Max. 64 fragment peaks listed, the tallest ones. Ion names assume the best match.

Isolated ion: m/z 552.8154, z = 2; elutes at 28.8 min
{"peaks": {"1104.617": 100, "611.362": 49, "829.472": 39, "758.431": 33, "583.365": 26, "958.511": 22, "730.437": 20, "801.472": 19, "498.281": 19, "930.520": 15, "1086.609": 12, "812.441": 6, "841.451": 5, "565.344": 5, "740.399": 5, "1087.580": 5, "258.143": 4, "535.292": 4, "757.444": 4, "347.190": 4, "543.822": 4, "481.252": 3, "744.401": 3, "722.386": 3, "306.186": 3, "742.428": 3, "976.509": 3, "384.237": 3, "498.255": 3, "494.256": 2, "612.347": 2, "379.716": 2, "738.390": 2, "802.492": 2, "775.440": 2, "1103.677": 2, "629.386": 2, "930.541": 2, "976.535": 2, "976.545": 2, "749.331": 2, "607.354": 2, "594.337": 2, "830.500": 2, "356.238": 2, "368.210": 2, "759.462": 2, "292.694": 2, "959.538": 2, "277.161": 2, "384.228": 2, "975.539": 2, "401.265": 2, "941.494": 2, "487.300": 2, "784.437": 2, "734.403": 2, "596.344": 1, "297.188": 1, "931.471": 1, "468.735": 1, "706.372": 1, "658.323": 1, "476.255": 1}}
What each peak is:
| m/z | ion |
|---|---|
| 347.190 | y3 +AEK |
| 494.256 | y4 +F |
| 607.354 | y5 +L |
| 384.237 | b3 +RNI |
| 498.281 | b4 +N |
| 611.362 | b5 +L |
| 306.186 | b5(2+) |
| 758.431 | b6 +F |
| 379.716 | b6(2+) |
| 829.472 | b7 +A |
| 958.511 | b8 +E |
| 258.143 | y2-H2O |
| 476.255 | y4-H2O |
| 930.520 | y8-H2O |
| 931.471 | y8-NH3 |
| 481.252 | b4-NH3 |
| 594.337 | b5-NH3 |
| 812.441 | b7-NH3 |
| 941.494 | b8-NH3 |
| 356.238 | a3 |
| 583.365 | a5 |
| 730.437 | a6 |
| 801.472 | a7 |
| 1104.617 | precursor |
Candidate: RNINLFAEK
Match confidence: 0.99
Modified residues: none
Monoisotopic mass: 1103.6087 Da
Explained intensity: 78%
Bond coverage: 6 of 8
Precursor neutral mass: 1103.616 Da
Residues whose order the peaks leave open: R1-I3

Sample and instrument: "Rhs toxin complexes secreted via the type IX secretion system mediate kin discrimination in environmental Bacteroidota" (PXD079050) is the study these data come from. The sample under study is from Chryseobacterium nematophagum. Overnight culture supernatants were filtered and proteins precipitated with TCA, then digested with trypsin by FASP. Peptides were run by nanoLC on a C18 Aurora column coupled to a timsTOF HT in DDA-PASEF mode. Experimental condition: material: culture supernatant (secreted proteins); genotype: wild type; time: overnight culture; extract: TCA precipitation. The protease used was trypsin. Instrument = timsTOF HT.